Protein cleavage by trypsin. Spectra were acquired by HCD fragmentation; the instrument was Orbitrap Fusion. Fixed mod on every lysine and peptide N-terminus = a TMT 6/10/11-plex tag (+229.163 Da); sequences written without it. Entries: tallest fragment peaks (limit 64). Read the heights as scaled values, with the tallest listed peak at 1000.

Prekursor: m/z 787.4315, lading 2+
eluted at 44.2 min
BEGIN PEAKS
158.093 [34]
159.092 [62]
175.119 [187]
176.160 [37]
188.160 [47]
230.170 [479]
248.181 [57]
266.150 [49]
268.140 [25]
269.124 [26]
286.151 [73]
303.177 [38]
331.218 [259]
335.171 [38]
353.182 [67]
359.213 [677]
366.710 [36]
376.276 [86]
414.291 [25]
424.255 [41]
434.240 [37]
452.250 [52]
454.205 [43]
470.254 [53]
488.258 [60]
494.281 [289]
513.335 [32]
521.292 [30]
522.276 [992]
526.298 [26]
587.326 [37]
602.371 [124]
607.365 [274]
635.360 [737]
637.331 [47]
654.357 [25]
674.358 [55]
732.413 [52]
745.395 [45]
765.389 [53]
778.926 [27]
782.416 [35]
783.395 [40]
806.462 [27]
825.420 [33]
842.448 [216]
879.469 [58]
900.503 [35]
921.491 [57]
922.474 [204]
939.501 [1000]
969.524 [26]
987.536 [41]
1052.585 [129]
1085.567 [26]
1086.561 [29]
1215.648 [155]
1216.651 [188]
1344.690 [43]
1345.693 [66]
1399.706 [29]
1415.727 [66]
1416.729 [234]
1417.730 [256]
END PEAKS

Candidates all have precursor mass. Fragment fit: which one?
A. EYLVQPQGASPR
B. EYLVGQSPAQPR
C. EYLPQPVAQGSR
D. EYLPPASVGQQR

Chosen: D (EYLPPASVGQQR). Series b and y, matched ions: 8 for A, 9 for B, 10 for C and 17 for D.

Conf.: firm
Fragment assignments:
- 158.093: y1-NH3
- 175.119: y1
- 230.170: tag ion
- 266.150: int(PPA)
- 286.151: y2-NH3
- 303.177: y2
- 331.218: a1
- 353.182: int(PPAS)
- 359.213: b1
- 452.250: int(PPASV)
- 470.254: y9++
- 488.258: y4
- 494.281: a2
- 522.276: b2
- 587.326: y5
- 607.365: a3
- 635.360: b3
- 674.358: y6
- 732.413: b4
- 745.395: y7
- 825.420: y8-NH3
- 842.448: y8
- 900.503: b6
- 921.491: y9-H2O
- 922.474: y9-NH3
- 939.501: y9
- 969.524: b7-H2O
- 987.536: b7
- 1052.585: y10
- 1215.648: y11
- 1216.651: y11 M+1